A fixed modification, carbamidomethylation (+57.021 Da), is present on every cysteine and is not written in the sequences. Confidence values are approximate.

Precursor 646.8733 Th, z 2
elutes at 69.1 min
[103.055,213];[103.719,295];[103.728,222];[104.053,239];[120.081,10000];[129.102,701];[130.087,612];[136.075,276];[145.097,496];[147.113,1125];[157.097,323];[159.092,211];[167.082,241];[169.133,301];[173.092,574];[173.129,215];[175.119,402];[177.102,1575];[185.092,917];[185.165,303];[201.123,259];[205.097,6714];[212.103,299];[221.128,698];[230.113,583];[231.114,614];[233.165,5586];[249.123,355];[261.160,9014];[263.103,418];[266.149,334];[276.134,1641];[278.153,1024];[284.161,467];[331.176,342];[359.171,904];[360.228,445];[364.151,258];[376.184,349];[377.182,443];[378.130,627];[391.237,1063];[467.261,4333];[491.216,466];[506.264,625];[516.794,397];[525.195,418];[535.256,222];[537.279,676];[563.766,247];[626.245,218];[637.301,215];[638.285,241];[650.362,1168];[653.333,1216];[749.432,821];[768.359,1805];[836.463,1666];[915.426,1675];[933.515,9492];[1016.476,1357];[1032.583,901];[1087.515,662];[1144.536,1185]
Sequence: FLVPSVLNTFR (confident, 99%)
Modifications: none | Elemental formula: C62H97N15O15 | Mass error: +2.5 ppm | Share of listed intensity explained: 60% | Bond coverage: 7 of 10 | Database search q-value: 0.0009 | From protein: Xaa-Pro dipeptidase (PSYICH_LOCUS4536, A0A9P0CH63) | Species: Psylliodes chrysocephalus | Order taken from the database: F1-L2, N8-F10
Assigned peaks:
120.081: imm. F
933.515: y8
261.160: b2
233.165: a2
467.261: y8^2
836.463: y7
650.362: y5
185.092: PS internal
1032.583: y9
749.432: y6
221.128: TF-CO internal
537.279: y4
231.114: TF-H2O internal
284.161: VPS internal
360.228: b3
175.119: y1
516.794: y9^2
249.123: TF internal
266.149: VPS-H2O internal
157.097: PS-CO internal
167.082: PS-H2O internal

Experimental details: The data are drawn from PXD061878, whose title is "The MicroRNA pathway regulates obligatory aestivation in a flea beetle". Sample from Psylliodes chrysocephalus. Experimental condition: material: whole body, adult females (pool of 4). Proteolysis: trypsin. The mass spectrometer used was Q Exactive, with HCD as the fragmentation method.